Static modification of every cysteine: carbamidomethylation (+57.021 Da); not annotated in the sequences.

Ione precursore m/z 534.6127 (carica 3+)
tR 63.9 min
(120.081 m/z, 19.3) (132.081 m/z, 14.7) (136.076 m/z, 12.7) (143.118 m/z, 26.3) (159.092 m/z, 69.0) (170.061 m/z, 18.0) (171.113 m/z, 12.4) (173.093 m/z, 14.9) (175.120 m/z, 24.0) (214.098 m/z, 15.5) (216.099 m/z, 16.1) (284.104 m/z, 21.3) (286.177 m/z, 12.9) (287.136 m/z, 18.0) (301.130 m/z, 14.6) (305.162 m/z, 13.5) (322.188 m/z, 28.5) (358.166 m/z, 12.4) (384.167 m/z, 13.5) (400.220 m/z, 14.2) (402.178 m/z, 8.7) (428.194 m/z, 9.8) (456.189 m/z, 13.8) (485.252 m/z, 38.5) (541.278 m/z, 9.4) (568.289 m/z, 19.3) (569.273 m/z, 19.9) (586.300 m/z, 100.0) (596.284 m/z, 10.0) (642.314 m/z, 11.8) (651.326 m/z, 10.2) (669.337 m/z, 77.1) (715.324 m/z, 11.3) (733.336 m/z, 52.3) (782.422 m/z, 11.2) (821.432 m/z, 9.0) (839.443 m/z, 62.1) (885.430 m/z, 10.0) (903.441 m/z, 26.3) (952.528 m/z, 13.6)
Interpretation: WNTALIGLM(ox)TYFR
Match confidence: 0.99
Molecular formula: C75H112N18O19S; Precursor mass error: +5.7 ppm; Share of listed intensity explained: 88%; Cleavages seen: 8 of 12; Protein match: Pre-mRNA-processing-splicing factor 8 (PRPF8, Q6P2Q9); Protein positions: 1263-1275; Taxon: Homo sapiens; Measured neutral mass: 1600.816 Da; Order not shown by the fragments: W1-N2, A4-L5, G7-L8, M9-T10
Fragment assignments:
* 175.120 = y1 +R
* 322.188 = y2 +F
* 485.252 = y3 +Y
* 733.336 = y5 +M(ox)T
* 903.441 = y7 +GL
* 301.130 = b2 +WN
* 402.178 = b3 +T
* 586.300 = b5 +AL
* 305.162 = y2-NH3
* 669.337 = y5-CH4SO
* 715.324 = y5-H2O
* 358.166 = y5-H2O++
* 782.422 = y6-CH4SO
* 839.443 = y7-CH4SO
* 885.430 = y7-H2O
* 952.528 = y8-CH4SO
* 284.104 = b2-NH3
* 384.167 = b3-H2O
* 456.189 = b4-NH3
* 568.289 = b5-H2O
* 569.273 = b5-NH3
* 143.118 = int(IG-CO)
* 171.113 = int(IG)
* 173.093 = int(TA)
* 216.099 = int(NT)
* 286.177 = int(TAL)
* 287.136 = int(NTA)
* 400.220 = int(NTAL)
* 120.081 = immonium F
* 136.076 = immonium Y
* 159.092 = immonium W

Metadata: The sample originates from Homo sapiens. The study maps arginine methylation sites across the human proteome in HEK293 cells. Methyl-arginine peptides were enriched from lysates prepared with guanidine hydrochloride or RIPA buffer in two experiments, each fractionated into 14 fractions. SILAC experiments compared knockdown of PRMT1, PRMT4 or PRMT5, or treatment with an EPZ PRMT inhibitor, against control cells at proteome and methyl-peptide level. Sample conditions: strain: HEK293; material: cells; fraction: 14. Proteins were cut into peptides with trypsin. Tandem mass spectra were obtained by HCD.